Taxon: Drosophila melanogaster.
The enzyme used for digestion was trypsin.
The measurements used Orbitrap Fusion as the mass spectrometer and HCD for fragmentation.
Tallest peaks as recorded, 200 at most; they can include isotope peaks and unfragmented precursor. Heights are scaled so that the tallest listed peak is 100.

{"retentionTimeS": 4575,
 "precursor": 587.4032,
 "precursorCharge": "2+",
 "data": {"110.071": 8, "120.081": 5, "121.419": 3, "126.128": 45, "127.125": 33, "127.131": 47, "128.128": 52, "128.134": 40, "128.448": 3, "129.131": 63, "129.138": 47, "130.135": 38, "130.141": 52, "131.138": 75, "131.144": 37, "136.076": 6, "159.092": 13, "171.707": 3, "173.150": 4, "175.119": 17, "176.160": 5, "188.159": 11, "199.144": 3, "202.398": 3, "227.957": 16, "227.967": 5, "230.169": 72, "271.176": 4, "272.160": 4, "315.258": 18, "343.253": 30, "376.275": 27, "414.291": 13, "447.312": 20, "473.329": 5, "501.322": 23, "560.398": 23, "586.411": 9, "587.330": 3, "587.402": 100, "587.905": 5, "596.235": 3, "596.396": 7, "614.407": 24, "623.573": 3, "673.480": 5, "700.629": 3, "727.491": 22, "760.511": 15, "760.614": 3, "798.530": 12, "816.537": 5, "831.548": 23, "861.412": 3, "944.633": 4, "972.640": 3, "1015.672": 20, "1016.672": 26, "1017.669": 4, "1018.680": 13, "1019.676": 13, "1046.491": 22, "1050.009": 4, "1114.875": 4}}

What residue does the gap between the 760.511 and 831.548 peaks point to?
Difference 71.037, in line with alanine (A) (residue mass 71.037).

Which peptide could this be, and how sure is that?
(+229.16)-LASLLAK(+229.16) (confidence 90%) / (+229.16)-LASILAK(+229.16) (confidence 5%)
These differ only by I and L, which have the same mass.

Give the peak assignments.
126.128 tag reporter | 127.125 tag reporter | 127.131 tag reporter | 128.128 tag reporter | 128.134 tag reporter | 129.131 tag reporter | 129.138 tag reporter | 130.135 tag reporter | 130.141 tag reporter | 131.138 tag reporter | 131.144 tag reporter | 230.169 whole tag | 272.160 int. ASL | 315.258 a1 | 343.253 b1 | 376.275 y1 | 414.291 b2 | 447.312 y2 | 473.329 a3 | 501.322 b3 | 560.398 y3 | 586.411 a4 | 587.402 prec^2 | 587.905 prec^2 iso1 | 596.396 b4-H2O | 614.407 b4 | 673.480 y4 | 727.491 b5 | 760.511 y5 | 798.530 b6 | 831.548 y6

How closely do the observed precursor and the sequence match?
Calculation gives m/z 587.4022, hence an error of +1.7 ppm.

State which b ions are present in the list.
b1, b2, b3, b4, b5 and b6.